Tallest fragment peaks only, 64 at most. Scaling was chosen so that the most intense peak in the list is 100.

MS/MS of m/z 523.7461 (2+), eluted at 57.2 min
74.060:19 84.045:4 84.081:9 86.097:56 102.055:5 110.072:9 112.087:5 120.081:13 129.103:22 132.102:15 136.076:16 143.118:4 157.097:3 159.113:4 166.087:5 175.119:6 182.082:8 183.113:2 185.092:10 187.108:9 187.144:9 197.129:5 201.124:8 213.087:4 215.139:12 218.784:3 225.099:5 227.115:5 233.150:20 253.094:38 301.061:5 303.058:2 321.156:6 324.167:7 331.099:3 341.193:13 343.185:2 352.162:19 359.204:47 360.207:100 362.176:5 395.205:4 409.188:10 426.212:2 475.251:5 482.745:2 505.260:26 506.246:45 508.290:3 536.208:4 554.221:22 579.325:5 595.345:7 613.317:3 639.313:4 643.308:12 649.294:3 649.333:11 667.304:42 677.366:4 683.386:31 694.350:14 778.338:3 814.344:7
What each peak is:
mz,ion
74.06,imm. T
86.10,imm. L/I
110.07,imm. H
132.10,y1
215.14,y2-H2O
225.10,a2
233.15,y2
253.09,b2
324.17,a3
352.16,b3
362.18,y3-H2O
536.21,b5-H2O
554.22,b5
639.31,a6
649.29,b6-H2O
667.30,b6
814.34,b7
Suggested sequence: DHVSDLM(+15.99)TI - 99%
Chemical formula: C43H71N11O17S
Precursor mass error: +2.5 ppm
Explained intensity: 36%
Protein match: E3 SUMO-protein ligase KIAA1586 (KIAA1586, Q9HCI6)
Location: 728-736
Neutral mass: 1045.478 Da

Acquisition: Organism(s): Homo sapiens. Sample conditions: extract: MHC class I immunoprecipitated peptides. The analysis was done without digesting the sample with a protease. For these measurements the instrument was orbitrap.